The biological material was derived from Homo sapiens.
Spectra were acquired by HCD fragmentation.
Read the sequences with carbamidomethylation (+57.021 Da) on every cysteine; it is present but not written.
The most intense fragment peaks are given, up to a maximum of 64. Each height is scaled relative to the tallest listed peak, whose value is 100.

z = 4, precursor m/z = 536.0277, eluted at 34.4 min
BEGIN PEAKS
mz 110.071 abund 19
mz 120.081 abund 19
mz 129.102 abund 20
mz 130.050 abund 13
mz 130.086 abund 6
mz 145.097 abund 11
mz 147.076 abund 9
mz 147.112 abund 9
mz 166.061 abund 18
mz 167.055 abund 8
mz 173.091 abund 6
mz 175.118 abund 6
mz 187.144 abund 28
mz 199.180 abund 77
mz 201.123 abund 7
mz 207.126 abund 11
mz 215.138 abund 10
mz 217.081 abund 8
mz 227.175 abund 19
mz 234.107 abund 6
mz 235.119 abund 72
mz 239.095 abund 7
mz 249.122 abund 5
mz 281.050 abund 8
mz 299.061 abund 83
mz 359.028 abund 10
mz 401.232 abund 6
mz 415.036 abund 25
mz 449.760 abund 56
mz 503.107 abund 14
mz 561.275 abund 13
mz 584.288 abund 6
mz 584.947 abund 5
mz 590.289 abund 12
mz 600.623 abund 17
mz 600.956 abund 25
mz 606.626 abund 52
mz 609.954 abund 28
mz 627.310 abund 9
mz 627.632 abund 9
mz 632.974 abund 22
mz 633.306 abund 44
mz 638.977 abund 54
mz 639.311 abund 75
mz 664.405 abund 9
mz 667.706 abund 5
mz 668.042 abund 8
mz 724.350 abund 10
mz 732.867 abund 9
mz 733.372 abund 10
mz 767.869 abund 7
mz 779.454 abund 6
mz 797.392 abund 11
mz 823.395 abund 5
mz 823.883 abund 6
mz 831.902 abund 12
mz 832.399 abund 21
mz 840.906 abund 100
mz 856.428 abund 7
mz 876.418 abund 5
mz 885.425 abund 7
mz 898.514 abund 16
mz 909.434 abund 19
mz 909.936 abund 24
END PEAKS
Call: LLPHSEYSRPNRVPFNSQ
Match probability: 0.90
Modifications: none | Theoretical neutral mass: 2140.0814 Da | Error: +0.1 ppm | Cleavages seen: 7 of 17 | Species: Homo sapiens | Precursor neutral mass: 2140.082 Da
Identified fragments: H immonium at 110.071, F immonium at 120.081, y1-NH3 at 130.050, y1 at 147.076, a2 at 199.180, int(PH-CO) at 207.126, y2-NH3 at 217.081, b2 at 227.175, y2 at 234.107, int(PH) at 235.119, y15³⁺ at 606.626, y16³⁺ at 638.977, b11-NH3²⁺ at 639.311, y12-NH3²⁺ at 724.350, y12²⁺ at 732.867, y12²⁺+i at 733.372, y13²⁺ at 797.392, y14-H2O²⁺ at 831.902, y14-NH3²⁺ at 832.399, y14²⁺ at 840.906, y15²⁺ at 909.434, y15²⁺+i at 909.936